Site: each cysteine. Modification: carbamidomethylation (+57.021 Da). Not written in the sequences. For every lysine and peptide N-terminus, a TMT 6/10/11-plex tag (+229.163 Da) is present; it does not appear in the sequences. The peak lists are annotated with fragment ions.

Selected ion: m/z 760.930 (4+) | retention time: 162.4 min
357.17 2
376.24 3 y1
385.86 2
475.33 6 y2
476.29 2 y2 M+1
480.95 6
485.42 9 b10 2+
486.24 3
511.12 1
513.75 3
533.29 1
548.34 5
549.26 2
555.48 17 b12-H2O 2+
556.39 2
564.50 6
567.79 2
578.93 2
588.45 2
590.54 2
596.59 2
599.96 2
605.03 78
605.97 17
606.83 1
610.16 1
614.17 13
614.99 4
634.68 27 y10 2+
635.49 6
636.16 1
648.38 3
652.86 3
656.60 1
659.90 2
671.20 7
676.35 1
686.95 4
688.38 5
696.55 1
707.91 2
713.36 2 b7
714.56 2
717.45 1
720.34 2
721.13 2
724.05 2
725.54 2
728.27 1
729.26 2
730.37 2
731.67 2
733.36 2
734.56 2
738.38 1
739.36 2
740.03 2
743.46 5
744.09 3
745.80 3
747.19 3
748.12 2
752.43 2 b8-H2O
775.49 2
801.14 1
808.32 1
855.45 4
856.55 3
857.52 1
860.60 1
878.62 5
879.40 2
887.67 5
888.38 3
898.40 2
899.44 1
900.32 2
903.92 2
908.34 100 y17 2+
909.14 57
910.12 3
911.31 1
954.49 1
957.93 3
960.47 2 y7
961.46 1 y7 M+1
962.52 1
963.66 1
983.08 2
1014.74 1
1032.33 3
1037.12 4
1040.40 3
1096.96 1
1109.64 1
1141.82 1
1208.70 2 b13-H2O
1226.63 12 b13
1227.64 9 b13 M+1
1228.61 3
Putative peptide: GAAAAAAGQAGTVPPGAPGAPPLPGM[Oxidation]AIVK
Est. probability: 90%
Modifications: oxidation on M26 | Formula: C130[13C]8H228N34[15N]2O38S | Calculated monoisotopic mass: 3039.6945 Da | Intensity explained: 35% | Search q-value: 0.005 | Protein's organism: Mus musculus | Stretches of unproven order: G1-A7, G8-A10, G11-V13, P14-A20, P21-L23, P24-I28

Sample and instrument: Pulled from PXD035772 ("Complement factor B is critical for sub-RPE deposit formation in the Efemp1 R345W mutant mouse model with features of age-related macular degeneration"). The sample under study is from Mus musculus. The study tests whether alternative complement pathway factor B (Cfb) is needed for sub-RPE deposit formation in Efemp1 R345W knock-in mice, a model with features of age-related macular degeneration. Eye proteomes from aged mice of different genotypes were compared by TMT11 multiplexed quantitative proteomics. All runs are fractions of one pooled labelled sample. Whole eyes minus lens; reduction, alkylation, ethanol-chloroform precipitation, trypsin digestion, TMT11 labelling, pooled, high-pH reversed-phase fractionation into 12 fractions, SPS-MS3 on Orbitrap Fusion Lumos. Protein cleavage by trypsin. MS/MS on Orbitrap Fusion Lumos, fragmentation by CID. Fragment masses are of low resolution, good to about 0.5 m/z.